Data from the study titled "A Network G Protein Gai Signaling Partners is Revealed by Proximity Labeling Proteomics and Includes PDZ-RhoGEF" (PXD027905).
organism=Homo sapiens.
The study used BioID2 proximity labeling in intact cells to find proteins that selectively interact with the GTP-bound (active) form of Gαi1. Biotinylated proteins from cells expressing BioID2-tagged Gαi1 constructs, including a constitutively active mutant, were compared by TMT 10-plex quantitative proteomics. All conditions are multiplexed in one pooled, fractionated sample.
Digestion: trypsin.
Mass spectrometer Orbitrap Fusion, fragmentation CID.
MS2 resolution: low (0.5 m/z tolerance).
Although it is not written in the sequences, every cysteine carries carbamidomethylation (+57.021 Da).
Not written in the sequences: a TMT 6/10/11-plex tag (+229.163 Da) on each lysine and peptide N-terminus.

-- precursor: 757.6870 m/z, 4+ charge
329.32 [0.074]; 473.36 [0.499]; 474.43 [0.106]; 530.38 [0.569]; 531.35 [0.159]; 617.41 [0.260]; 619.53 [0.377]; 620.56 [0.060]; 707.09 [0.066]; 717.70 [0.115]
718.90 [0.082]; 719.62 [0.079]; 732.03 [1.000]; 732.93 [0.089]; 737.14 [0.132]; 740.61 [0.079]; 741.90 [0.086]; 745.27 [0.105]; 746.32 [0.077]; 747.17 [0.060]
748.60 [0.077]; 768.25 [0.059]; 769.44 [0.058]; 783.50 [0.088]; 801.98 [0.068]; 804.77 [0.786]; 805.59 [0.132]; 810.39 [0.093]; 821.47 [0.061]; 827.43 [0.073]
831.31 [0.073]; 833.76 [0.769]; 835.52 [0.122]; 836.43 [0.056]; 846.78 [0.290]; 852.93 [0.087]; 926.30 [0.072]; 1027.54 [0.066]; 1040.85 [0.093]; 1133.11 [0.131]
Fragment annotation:
y2 +PK	473.36
y3 +G	530.38
y4 +S	617.41
y6 +AF	835.52
b1 +V	329.32
b7	783.50
b9(2+) +PK	619.53
b11(2+) +PV	717.70
b13(2+) +SV	810.39
b15(2+) +AC	926.30
b17(2+) +TQ	1040.85
b19(2+) +LA	1133.11
y2 iso1	474.43
y3 iso1	531.35
y6 iso1	836.43
First choice: VPGAGTAPKPVSVACTQLAFSGPK (99%)
Molecular formula: C128[13C]12H230N31[15N]3O37S | Mass error: -0.2 ppm | Share of listed intensity explained: 38% | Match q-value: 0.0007 | Protein: Caskin-2 (CASKIN2, Q8WXE0) | Organism: Homo sapiens | Precursor neutral mass: 3026.719 Da | Order not shown by the fragments: P2-A7, P8-K9, P10-V11, S12-V13, A14-C15, T16-Q17, P23-K24